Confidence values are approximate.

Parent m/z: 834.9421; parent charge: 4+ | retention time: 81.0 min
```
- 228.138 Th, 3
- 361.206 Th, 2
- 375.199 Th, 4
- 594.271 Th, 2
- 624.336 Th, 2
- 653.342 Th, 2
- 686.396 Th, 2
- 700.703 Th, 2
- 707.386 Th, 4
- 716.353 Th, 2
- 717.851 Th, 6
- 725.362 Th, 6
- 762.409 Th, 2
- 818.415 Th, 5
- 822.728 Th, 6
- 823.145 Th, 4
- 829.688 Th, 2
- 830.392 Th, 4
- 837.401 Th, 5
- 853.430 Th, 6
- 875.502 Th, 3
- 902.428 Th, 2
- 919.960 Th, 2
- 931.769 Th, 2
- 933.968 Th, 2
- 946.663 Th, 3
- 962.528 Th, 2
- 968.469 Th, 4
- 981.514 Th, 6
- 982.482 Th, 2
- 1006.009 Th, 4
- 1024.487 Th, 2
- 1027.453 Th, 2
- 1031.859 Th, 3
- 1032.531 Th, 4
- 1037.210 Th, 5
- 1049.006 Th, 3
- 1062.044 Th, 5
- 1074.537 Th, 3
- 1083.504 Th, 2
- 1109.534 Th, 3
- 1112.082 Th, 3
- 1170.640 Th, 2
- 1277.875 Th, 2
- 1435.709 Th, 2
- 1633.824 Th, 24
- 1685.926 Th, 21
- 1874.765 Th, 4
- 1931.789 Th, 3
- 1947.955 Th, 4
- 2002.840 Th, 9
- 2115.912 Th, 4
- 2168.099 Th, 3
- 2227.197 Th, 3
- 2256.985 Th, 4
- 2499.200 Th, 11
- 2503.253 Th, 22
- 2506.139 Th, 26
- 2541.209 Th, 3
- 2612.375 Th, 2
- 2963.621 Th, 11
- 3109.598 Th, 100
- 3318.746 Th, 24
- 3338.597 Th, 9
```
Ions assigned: 725.362 -> y7, 853.430 -> y8 +Q, 1109.534 -> y10 +QQ, 1062.044 -> y18++, 3109.598 -> y26, 1037.210 -> y26+++, 228.138 -> b2 +VQ, 375.199 -> b3 +F, 1685.926 -> b14, 2612.375 -> b21, 1633.824 -> y14-H2O
Rank 1: VQFLEQQNKVLETKW[Oxidation]NLLQQQTTTTSSK
Confidence: very low, 30%

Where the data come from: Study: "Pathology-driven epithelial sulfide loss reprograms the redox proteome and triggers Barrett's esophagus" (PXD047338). Sample source (organism): Homo sapiens. Experimental condition: material: esophageal biopsy. Cleaved with trypsin. These spectra were measured on timsTOF Pro 2.